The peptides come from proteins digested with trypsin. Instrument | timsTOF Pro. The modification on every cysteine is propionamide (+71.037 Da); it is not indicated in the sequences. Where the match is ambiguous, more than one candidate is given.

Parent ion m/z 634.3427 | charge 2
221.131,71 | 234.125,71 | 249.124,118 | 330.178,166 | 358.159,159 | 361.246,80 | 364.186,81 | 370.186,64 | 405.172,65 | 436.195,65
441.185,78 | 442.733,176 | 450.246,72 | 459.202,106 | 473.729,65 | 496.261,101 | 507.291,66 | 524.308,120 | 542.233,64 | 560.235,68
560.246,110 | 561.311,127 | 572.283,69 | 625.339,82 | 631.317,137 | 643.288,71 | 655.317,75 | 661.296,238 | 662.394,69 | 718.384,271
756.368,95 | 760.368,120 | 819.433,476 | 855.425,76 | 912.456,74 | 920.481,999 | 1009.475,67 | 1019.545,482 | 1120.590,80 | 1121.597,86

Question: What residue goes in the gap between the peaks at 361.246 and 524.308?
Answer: Gap 163.062: tyrosine (Y), residue mass 163.063.

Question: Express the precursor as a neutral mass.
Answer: 1266.671 Da, i.e. (m/z − 1.00728) × 2.

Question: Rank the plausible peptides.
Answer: FTVTTGHYTIK
Match confidence: 99%

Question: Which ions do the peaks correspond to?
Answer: {"361.25": "y(3) +TIK", "524.31": "y(4) +Y", "718.38": "y(6) +GH", "819.43": "y(7) +T", "920.48": "y(8) +T", "1019.55": "y(9) +V", "1120.59": "y(10) +T", "249.12": "b(2) +FT", "330.18": "b(3)-18", "221.13": "a(2)", "625.34": "parent-18^2", "1121.60": "y(10) isotope"}

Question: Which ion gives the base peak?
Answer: The m/z 920.481 peak is y(8), meaning the last 8 residues (TTGHYTIK), charge 1+.

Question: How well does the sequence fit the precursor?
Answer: A theoretical m/z of 634.3377 puts the error at +7.9 ppm.